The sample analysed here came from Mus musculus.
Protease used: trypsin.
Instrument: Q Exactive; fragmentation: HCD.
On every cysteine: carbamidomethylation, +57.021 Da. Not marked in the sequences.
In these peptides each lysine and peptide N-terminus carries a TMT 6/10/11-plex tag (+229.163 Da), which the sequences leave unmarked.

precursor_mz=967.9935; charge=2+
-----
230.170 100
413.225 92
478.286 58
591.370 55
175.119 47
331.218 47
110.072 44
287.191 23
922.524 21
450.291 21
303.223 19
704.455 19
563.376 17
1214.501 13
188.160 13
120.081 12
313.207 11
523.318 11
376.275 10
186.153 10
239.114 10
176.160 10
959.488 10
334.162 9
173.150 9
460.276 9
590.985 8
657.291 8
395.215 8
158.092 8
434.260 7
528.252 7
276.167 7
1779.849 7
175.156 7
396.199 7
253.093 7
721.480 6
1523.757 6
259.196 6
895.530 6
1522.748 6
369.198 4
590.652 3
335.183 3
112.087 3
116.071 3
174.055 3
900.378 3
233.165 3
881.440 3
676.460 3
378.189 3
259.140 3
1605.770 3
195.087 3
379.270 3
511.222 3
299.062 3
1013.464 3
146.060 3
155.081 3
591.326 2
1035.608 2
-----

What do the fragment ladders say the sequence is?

The neutral mass of the precursor (m/z 967.9935, 2+) is 1933.972 Da.

y ions: C-terminus first, starting mass water plus a proton (19.018):
y1 175.119: +156.101 = R
y2 276.167: +101.048 = T
y3 413.225: +137.058 = H
y4 528.252: +115.027 = D
y5 657.291: +129.039 = E
y7 900.378: +243.087 = a mass that would fit D + Q, or E + N, or G + W
y8 1013.464: +113.086 = L/I
Remainder from the last y ion to MH+: 921.52 = a gap, left open

Series: b; read from: N-terminus; start: a proton (1.007):
b1 331.218: +330.211 = T with the terminal +229.16
b2 478.286: +147.068 = F
b3 591.370: +113.084 = L/I
b4 704.455: +113.085 = L/I
b(n) 922.524: +218.069 = a mass that would fit A + M(+15.99), or M + S
b(n) 1035.608: +113.084 = L/I

Result: TFLL(218.069 Da)L(243.087 Da)EDHTR, incomplete where a mass is shown. Read L as L or I.

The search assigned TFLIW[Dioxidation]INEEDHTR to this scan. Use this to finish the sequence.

218.069 Da is W[Dioxidation], whose residues add up to 218.069.
243.087 Da is NE, whose residues add up to 243.086.
Calculated mass 1933.974 Da; observed 1933.972 Da.

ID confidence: fairly confident, 90%
Annotated peaks:
m/z 110.07: immonium H
m/z 112.09: immonium R-NH3
m/z 120.08: immonium F
m/z 158.09: y1-NH3
m/z 175.12: y1
m/z 230.17: cleaved tag
m/z 239.11: int HT
m/z 253.09: int DH
m/z 259.14: y2-NH3
m/z 276.17: y2
m/z 303.22: a1
m/z 331.22: b1
m/z 395.22: y3-H2O
m/z 396.20: y3-NH3
m/z 413.23: y3
m/z 450.29: a2
m/z 460.28: b2-H2O
m/z 478.29: b2
m/z 511.22: y4-NH3
m/z 528.25: y4
m/z 563.38: a3
m/z 591.37: b3
m/z 657.29: y5
m/z 676.46: a4
m/z 704.46: b4
m/z 900.38: y7
m/z 922.52: b5
m/z 959.49: precursor-NH3(2+)
m/z 1013.46: y8
m/z 1035.61: b6
m/z 1214.50: y9-NH3